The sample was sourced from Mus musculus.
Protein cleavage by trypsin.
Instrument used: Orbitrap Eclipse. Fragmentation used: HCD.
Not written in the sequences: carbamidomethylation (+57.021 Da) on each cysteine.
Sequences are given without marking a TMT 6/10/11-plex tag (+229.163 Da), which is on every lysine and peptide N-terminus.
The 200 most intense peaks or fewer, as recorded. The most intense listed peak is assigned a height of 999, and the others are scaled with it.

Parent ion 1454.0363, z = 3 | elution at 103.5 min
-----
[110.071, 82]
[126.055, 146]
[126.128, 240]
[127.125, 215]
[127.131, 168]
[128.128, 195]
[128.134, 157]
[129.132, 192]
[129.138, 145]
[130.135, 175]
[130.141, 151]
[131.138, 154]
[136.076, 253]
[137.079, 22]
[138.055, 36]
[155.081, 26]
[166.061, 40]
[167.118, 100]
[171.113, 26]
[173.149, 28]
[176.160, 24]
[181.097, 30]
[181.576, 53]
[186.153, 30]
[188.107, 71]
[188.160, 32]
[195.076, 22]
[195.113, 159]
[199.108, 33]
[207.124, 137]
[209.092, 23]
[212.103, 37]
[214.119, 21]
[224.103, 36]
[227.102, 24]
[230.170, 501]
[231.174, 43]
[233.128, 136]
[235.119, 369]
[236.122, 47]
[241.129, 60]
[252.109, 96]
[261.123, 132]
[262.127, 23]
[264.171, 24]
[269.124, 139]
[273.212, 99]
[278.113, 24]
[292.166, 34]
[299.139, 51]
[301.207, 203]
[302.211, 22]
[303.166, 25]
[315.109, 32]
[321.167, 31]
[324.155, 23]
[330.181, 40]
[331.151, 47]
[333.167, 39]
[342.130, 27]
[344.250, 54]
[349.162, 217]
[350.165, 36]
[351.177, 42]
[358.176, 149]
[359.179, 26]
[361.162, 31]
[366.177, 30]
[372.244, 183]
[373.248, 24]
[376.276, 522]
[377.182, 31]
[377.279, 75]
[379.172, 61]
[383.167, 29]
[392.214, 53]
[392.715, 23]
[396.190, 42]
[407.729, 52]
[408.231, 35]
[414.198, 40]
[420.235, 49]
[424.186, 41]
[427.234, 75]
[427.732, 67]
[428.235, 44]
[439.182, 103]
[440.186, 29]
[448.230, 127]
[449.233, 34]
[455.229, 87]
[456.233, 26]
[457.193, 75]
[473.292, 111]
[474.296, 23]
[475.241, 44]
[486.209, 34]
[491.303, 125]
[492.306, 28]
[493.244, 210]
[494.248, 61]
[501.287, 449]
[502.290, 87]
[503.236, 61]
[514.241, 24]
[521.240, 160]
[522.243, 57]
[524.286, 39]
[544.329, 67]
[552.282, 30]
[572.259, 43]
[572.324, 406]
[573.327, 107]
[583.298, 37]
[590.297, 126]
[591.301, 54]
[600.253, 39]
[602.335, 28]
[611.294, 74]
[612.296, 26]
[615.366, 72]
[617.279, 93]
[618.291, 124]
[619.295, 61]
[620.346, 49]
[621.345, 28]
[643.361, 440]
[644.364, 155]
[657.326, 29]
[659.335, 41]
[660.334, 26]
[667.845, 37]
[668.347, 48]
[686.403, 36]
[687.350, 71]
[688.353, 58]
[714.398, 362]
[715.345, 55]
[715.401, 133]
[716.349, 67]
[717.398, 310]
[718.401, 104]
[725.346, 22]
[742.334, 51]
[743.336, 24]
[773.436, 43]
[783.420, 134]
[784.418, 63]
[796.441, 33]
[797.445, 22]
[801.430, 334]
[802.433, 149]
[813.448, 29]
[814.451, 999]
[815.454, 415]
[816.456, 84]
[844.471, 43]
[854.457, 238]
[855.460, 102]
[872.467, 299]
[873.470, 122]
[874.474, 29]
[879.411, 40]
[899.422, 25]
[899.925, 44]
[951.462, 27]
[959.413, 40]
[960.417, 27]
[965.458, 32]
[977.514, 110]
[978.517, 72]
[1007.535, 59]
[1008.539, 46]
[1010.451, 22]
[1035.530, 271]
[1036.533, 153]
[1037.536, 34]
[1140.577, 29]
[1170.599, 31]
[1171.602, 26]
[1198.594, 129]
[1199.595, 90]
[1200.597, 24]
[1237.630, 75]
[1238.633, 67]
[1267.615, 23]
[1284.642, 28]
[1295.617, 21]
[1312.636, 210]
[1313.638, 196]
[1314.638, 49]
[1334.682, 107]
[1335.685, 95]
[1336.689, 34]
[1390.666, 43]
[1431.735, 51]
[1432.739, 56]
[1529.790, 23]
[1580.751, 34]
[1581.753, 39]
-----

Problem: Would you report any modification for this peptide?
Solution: Modifications to report: none.

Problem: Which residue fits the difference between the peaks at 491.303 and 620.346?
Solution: The spacing of 129.043 matches glutamate (E), whose residue mass is 129.043.

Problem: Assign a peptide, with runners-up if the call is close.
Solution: AAEAAASAYYNPGNPHNVYMPTSQPPPPPYYPPEDK [high, 99%]

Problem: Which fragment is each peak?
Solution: immonium H at 110.071, reporter at 126.128, reporter at 127.125, reporter at 127.131, reporter at 128.128, reporter at 128.134, reporter at 129.132, reporter at 129.138, reporter at 130.135, reporter at 130.141, reporter at 131.138, immonium Y at 136.076, immonium Y M+1 at 137.079, int PG at 155.081, int PP-CO at 167.118, int PT-CO at 171.113, int PT-H2O at 181.097, int PP at 195.113, int PT at 199.108, int PH-CO at 207.124, int PE-H2O at 209.092, int NP at 212.103, int NV at 214.119, int PE at 227.102, intact tag at 230.170, intact tag M+1 at 231.174, int PY-CO at 233.128, int PH at 235.119, int PH M+1 at 236.122, int HN at 252.109, int PY at 261.123, int PY M+1 at 262.127, int NPG at 269.124, a1 at 273.212, int YN at 278.113, int PPP at 292.166, b1 at 301.207, b1 M+1 at 302.211, int PPE at 324.155, int PED at 342.130, a2 at 344.250, int NPH at 349.162, int NPH M+1 at 350.165, int HNV at 351.177, int PPY at 358.176, int PPY M+1 at 359.179, int PGNP at 366.177, b2 at 372.244, b2 M+1 at 373.248, y1 at 376.276, int NVY at 377.182, y1 M+1 at 377.279, int NPGN at 383.167, y5^2 at 407.729, y5^2 M+1 at 408.231, int PTSQ at 414.198, int PYY at 424.186, int PPED at 439.182, int PPED M+1 at 440.186, int PHNV at 448.230, int PHNV M+1 at 449.233, int PPPY at 455.229, int PPPY M+1 at 456.233, a3 at 473.292, a3 M+1 at 474.296, y2 at 491.303, y2 M+1 at 492.306, b3 at 501.287, b3 M+1 at 502.290, int PGNPH at 503.236, int HNVY at 514.241, int PPYY at 521.240, int PPYY M+1 at 522.243, a4 at 544.329, int PPPPY at 552.282, b4 at 572.324, b4 M+1 at 573.327, y3-H2O at 602.335, int PHNVY at 611.294, int PHNVY M+1 at 612.296, a5 at 615.366, int PGNPHN at 617.279, int PPPYY at 618.291, int PPPYY M+1 at 619.295, y3 at 620.346, y3 M+1 at 621.345, b5 at 643.361, b5 M+1 at 644.364, y9-NH3^2 at 659.335, y9^2 at 667.845, y9^2 M+1 at 668.347, a6 at 686.403, b6 at 714.398, int PPPPYY at 715.345, b6 M+1 at 715.401, y4 at 717.398, y4 M+1 at 718.401, int PHNVYM at 742.334, int PHNVYM M+1 at 743.336, a7 at 773.436, b7-H2O at 783.420, b7-H2O M+1 at 784.418, y5-H2O at 796.441, y5-H2O M+1 at 797.445, b7 at 801.430, b7 M+1 at 802.433, y5 at 814.451, y5 M+1 at 815.454, y5 M+2 at 816.456, a8 at 844.471, b8-H2O at 854.457, b8-H2O M+1 at 855.460, b8 at 872.467, b8 M+1 at 873.470, b8 M+2 at 874.474, b16-NH3^2 at 899.422, b16-NH3^2 M+1 at 899.925, y6 at 977.514, y6 M+1 at 978.517, a9 at 1007.535, a9 M+1 at 1008.539, b9 at 1035.530, b9 M+1 at 1036.533, b9 M+2 at 1037.536, y7 at 1140.577, a10 at 1170.599, a10 M+1 at 1171.602, b10 at 1198.594, b10 M+1 at 1199.595, b10 M+2 at 1200.597, y8 at 1237.630, y8 M+1 at 1238.633, a11 at 1284.642, b11-NH3 at 1295.617, b11 at 1312.636, b11 M+1 at 1313.638, b11 M+2 at 1314.638, y9 at 1334.682, y9 M+1 at 1335.685, y9 M+2 at 1336.689, y10 at 1431.735, y10 M+1 at 1432.739, b14 at 1580.751, y26^2 at 1581.753

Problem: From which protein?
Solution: WW domain-binding protein 2 (Wbp2, P97765), residues 223 to 258.

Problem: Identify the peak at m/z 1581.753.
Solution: You are looking at y26^2 at m/z 1581.753, which corresponds to the last 26 residues (NPGNPHNVYMPTSQPPPPPYYPPEDK), charge 2+.

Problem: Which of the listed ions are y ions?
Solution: y1, y2, y3, y4, y5, y6, y7, y8, y9, y10 and y26.